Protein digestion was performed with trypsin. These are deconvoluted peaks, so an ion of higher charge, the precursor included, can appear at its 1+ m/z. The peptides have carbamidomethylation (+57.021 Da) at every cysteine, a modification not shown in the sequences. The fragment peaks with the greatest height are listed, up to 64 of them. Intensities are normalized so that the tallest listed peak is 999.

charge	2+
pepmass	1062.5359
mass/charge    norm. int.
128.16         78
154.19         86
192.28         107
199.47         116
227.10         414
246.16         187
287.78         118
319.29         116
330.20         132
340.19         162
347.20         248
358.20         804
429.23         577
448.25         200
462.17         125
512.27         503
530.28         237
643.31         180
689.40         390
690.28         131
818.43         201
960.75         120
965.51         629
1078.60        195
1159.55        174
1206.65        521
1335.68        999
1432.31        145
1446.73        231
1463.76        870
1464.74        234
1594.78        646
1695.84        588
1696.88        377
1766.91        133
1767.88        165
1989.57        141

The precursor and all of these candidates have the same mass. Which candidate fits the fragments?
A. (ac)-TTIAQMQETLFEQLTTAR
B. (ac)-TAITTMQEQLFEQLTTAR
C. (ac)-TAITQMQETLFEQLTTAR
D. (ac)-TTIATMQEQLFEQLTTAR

Which one? D, (ac)-TTIATMQEQLFEQLTTAR. For the b and y ions, the match counts are 12 for A, 15 for B, 10 for C and 17 for D.

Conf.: confident
Annotated peaks: 227.10 (b2-H2O) | 246.16 (y2) | 330.20 (a3) | 340.19 (b3-H2O) | 347.20 (y3) | 358.20 (b3) | 429.23 (b4) | 448.25 (y4) | 512.27 (b5-H2O) | 530.28 (b5) | 643.31 (b6-H2O) | 689.40 (y6) | 818.43 (y7) | 965.51 (y8) | 1078.60 (y9) | 1159.55 (b10) | 1206.65 (y10) | 1335.68 (y11) | 1446.73 (y12-NH3) | 1463.76 (y12) | 1594.78 (y13) | 1695.84 (y14) | 1766.91 (y15)